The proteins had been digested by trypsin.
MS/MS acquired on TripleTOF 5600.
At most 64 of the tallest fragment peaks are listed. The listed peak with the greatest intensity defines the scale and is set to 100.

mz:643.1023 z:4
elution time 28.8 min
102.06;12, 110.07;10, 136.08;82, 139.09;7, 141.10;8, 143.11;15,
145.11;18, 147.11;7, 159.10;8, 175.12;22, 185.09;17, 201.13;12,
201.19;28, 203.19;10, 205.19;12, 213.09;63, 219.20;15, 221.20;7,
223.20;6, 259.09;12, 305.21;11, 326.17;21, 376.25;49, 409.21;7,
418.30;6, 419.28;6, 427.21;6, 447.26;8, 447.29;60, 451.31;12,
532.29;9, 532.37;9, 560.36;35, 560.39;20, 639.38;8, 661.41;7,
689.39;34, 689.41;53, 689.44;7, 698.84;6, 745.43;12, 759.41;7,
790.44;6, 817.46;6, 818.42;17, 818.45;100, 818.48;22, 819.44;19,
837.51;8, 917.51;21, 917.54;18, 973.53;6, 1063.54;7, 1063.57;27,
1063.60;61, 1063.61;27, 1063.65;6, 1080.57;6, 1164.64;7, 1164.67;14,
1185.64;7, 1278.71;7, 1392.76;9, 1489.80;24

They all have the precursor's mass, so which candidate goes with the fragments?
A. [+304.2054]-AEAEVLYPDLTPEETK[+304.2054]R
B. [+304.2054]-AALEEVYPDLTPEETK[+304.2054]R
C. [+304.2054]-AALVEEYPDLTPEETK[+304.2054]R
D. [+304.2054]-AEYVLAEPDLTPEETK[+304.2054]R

Option B: [+304.2054]-AALEEVYPDLTPEETK[+304.2054]R. Matches (b and y ions) = 10 for A, 14 for B, 12 for C and 9 for D.

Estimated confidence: 0.99
Ions assigned: 136.08 is imm Y; 175.12 is y1; 305.21 is tag ion; 376.25 is b1; 419.28 is a2; 447.29 is b2; 532.37 is a3; 560.36 is b3; 639.38 is y8^2; 689.41 is b4; 745.43 is y10^2; 818.42 is y11-NH3^2; 818.45 is b5; 837.51 is y4; 917.51 is b6; 1063.60 is y6; 1164.67 is y7; 1392.76 is y9; 1489.80 is y10